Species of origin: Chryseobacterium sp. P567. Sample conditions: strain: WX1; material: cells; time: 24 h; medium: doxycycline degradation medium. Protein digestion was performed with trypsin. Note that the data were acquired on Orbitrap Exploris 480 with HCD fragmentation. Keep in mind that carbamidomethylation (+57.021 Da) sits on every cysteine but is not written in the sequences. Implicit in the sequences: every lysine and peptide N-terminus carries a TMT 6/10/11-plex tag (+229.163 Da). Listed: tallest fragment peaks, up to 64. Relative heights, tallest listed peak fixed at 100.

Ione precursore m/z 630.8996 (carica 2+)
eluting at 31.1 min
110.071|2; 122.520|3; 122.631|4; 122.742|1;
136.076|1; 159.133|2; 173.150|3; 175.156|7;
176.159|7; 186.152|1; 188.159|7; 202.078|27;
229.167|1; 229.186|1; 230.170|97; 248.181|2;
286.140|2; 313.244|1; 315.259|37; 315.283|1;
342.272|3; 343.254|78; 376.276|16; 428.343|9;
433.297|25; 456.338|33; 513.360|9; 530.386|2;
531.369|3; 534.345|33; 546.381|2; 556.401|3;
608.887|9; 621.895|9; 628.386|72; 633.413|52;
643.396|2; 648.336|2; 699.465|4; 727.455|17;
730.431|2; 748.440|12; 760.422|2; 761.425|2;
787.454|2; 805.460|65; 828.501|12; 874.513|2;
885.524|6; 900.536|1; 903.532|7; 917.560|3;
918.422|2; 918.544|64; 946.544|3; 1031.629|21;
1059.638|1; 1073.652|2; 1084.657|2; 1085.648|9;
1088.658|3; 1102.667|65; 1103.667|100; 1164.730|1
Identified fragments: {"cleaved tag": 230.170, "int(IGD)": 286.140, "a(1)": 315.259, "b(1)": 343.254, "y(1)": 376.276, "a(2)": 428.343, "y(2)": 433.297, "b(2)": 456.338, "b(3)": 513.360, "y(3)": 534.345, "parent-H2O++": 621.895, "b(4)": 628.386, "y(4)": 633.413, "a(5)": 699.465, "b(5)": 727.455, "y(5)-H2O": 730.431, "y(5)": 748.440, "y(6)-H2O": 787.454, "y(6)": 805.460, "b(6)": 828.501, "b(7)": 885.524, "y(7)-H2O": 900.536, "y(7)": 918.544}
Proposed peptides:
  LIGDVTGK: 99%
Mods: only the fixed ones
Calculated mass: 1259.7855 Da
Precursor mass error: -0.7 ppm
Bond coverage: 7 of 7
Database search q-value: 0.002
Termini: one end was not made by the enzyme
Stretches of unproven order: none